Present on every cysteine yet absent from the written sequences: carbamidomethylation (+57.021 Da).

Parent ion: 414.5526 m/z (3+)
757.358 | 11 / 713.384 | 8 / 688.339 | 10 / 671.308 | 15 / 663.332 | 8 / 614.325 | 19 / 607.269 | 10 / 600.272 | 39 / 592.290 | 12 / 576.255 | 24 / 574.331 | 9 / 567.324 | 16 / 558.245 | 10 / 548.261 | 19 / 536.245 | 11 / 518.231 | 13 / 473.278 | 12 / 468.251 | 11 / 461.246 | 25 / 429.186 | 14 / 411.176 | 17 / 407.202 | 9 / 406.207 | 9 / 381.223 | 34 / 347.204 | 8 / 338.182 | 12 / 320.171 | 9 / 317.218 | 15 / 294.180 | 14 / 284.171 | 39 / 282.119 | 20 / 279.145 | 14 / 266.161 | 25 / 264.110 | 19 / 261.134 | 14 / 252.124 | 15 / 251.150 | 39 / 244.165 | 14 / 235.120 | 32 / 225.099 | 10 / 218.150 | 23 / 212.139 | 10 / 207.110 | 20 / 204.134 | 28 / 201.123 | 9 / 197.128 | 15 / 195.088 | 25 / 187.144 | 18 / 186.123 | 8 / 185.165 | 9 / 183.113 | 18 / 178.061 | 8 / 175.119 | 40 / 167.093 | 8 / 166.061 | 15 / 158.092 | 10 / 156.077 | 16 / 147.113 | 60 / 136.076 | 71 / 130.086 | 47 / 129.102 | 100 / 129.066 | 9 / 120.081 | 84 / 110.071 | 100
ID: GHSFFVVSPHK
P(correct): 99%
PTMs: none | Chemical formula: C59H84N16O14 | Error: +0.5 ppm | Explained intensity: 48% | Precursor neutral mass: 1240.636 Da
Assignments:
757.358 | 11 unassigned / 713.384 | 8 unassigned / 688.339 | 10 unassigned / 671.308 | 15 unassigned / 663.332 | 8 unassigned / 614.325 | 19 unassigned / 607.269 | 10 unassigned / 600.272 | 39 unassigned / 592.290 | 12 unassigned / 576.255 | 24 b5+ / 574.331 | 9 unassigned / 567.324 | 16 y5+ / 558.245 | 10 b5-H2O+ / 548.261 | 19 a5+ / 536.245 | 11 unassigned / 518.231 | 13 unassigned / 473.278 | 12 unassigned / 468.251 | 11 y4+ / 461.246 | 25 unassigned / 429.186 | 14 b4+ / 411.176 | 17 b4-H2O+ / 407.202 | 9 unassigned / 406.207 | 9 unassigned / 381.223 | 34 y3+ / 347.204 | 8 unassigned / 338.182 | 12 unassigned / 320.171 | 9 unassigned / 317.218 | 15 unassigned / 294.180 | 14 unassigned / 284.171 | 39 y2+ / 282.119 | 20 b3+ / 279.145 | 14 unassigned / 266.161 | 25 y2-H2O+ / 264.110 | 19 b3-H2O+ / 261.134 | 14 unassigned / 252.124 | 15 unassigned / 251.150 | 39 unassigned / 244.165 | 14 unassigned / 235.120 | 32 unassigned / 225.099 | 10 unassigned / 218.150 | 23 unassigned / 212.139 | 10 unassigned / 207.110 | 20 unassigned / 204.134 | 28 unassigned / 201.123 | 9 unassigned / 197.128 | 15 unassigned / 195.088 | 25 b2+ / 187.144 | 18 unassigned / 186.123 | 8 unassigned / 185.165 | 9 unassigned / 183.113 | 18 unassigned / 178.061 | 8 unassigned / 175.119 | 40 unassigned / 167.093 | 8 a2+ / 166.061 | 15 unassigned / 158.092 | 10 unassigned / 156.077 | 16 unassigned / 147.113 | 60 y1+ / 136.076 | 71 unassigned / 130.086 | 47 y1-NH3+ / 129.102 | 100 y1-H2O+ / 129.066 | 9 unassigned / 120.081 | 84 imm. F / 110.071 | 100 imm. H

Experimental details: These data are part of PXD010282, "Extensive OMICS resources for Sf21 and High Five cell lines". The study covers Spodoptera frugiperda and Trichoplusia ni. Conditions of this sample: strain: Sf21; material: cells; extract: tryptic peptides, high pH reversed-phase prefractionated; method: MaxQuant Andromeda peak list, HCD FTMS. Digestion protease: trypsin. These are deconvoluted peaks, so an ion of higher charge, the precursor included, can appear at its 1+ m/z.